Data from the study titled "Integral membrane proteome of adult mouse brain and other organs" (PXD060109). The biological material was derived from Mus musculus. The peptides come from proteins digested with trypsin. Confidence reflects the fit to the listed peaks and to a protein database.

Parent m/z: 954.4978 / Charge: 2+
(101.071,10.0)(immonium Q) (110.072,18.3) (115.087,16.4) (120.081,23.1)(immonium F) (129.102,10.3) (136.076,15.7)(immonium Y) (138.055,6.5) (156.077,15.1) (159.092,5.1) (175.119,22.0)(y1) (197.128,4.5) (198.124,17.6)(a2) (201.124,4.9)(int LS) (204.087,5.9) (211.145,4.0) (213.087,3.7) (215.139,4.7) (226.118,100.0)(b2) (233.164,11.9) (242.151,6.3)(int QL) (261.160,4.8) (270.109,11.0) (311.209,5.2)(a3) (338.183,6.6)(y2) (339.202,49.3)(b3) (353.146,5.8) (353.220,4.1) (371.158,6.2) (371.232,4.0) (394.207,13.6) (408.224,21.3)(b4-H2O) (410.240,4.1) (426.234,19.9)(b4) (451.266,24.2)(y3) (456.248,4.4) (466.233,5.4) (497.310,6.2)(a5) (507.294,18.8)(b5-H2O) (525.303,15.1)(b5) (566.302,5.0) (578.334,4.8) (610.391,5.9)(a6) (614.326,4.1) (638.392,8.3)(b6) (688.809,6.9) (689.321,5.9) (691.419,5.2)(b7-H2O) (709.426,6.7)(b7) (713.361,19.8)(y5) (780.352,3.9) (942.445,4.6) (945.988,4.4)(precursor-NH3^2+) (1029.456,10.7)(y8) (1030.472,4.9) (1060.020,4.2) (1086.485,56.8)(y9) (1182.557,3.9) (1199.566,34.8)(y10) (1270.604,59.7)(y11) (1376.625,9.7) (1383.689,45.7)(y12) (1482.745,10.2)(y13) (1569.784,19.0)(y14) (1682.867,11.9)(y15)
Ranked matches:
  PQLSVIALGSNDFDIYR | almost certain
Mods: none; Chemical formula: C86H134N22O27; Matched intensity: 75%; Backbone bonds with an ion: 12 of 16; Peptide ends: one end was not made by the enzyme